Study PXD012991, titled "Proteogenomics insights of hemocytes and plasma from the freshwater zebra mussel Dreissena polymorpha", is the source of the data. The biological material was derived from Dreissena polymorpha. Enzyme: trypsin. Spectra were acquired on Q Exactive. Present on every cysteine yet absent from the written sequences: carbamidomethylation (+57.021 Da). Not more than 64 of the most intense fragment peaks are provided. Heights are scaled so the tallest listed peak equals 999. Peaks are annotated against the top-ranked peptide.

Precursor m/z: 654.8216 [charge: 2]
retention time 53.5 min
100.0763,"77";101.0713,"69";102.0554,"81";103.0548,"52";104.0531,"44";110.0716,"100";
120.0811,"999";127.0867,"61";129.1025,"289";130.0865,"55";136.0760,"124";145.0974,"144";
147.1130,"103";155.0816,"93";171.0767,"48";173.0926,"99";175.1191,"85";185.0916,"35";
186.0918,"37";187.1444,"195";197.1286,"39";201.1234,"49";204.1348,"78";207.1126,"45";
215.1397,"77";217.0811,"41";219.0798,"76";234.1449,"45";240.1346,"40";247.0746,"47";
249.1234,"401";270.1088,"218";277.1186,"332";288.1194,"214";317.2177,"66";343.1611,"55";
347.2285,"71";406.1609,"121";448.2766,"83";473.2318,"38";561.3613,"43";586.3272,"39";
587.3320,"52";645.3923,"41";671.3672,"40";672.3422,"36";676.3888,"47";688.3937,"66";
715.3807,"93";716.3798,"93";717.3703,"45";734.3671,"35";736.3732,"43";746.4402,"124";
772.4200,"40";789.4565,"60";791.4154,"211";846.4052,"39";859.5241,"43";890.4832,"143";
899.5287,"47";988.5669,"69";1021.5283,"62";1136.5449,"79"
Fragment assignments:
imm. M	104.0531
y1-H2O	129.1025
y1-NH3	130.0865
a2	145.0974
y1	147.1130
b2-H2O	155.0816
b2	173.0926
b3-H2O	270.1088
b3	288.1194
y3	347.2285
y4	448.2766
y5	561.3613
y6	676.3888
y7	791.4154
y8	890.4832
y9	1021.5283
y10	1136.5449
Proposed sequence: ATDMVDDITTVK, almost certain, 99%
Modifications: none
Elemental formula: C54H93N13O22S
Calculated monoisotopic mass: 1307.6279 Da
Matched intensity: 31%
Bonds covered: 9 of 11
Observed mass: 1307.629 Da
Residues whose order the peaks leave open: A1-T2, T10-V11